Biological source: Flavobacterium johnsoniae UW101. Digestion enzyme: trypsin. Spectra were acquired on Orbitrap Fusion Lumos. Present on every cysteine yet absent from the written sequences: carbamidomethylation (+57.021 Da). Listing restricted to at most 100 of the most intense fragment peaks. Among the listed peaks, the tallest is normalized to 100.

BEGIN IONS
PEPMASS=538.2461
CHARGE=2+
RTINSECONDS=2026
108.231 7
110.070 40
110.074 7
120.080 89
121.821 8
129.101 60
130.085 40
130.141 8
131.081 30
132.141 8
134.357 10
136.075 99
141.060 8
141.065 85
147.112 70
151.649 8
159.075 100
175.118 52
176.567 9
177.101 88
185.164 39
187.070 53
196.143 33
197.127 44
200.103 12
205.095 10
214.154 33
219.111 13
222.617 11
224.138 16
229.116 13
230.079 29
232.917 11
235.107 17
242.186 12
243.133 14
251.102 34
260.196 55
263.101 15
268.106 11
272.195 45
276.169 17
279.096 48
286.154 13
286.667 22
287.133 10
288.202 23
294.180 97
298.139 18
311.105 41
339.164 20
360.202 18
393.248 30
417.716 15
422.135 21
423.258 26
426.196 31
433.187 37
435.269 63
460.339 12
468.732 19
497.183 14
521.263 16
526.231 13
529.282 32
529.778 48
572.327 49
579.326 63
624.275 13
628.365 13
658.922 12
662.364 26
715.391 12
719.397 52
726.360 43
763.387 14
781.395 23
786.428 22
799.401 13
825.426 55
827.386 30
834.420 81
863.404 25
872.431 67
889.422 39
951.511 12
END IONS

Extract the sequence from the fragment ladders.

Since the precursor at m/z 538.2461 has charge 2+, its neutral mass is 1074.478 Da.

y ions, from the C-terminus, starting at water plus a proton (19.018):
y1 147.112: +128.094 = K
y2 294.180: +147.068 = F
y3 393.248: +99.068 = V
y4 579.326: +186.078 = W
y5 726.360: +147.034 = M(+15.99)
y6 889.422: +163.062 = Y
Taking the last y ion from MH+ leaves 186.06 = a gap (could be W, or A + D, or E + G, in either order)

Putting the steps together: [gap 186.06]YM(+15.99)WVFK. This is not a full sequence.

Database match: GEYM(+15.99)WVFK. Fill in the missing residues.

186.06 = GE (calculated 186.064)
The whole peptide comes to 1074.484 Da, against 1074.478 measured.

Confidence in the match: confident
Peak annotations: 120.080 Imm-F | 129.101 y1-H2O | 130.085 y1-NH3 | 136.075 Imm-Y | 147.112 y1 | 159.075 a2 | 187.070 b2 | 276.169 y2-H2O | 294.180 y2 | 393.248 y3 | 433.187 internal M(+15.99)WV | 497.183 internal YM(+15.99)W | 579.326 y4 | 662.364 y5-CH4SO | 726.360 y5 | 825.426 y6-CH4SO | 889.422 y6
Probably mixed in: QLDFHFLR, charge 2, m/z 538.28; its peaks: 175.118 y1 | 288.202 y2 | 435.269 y3 | 572.327 y4 | 719.397 y5 | 834.420 y6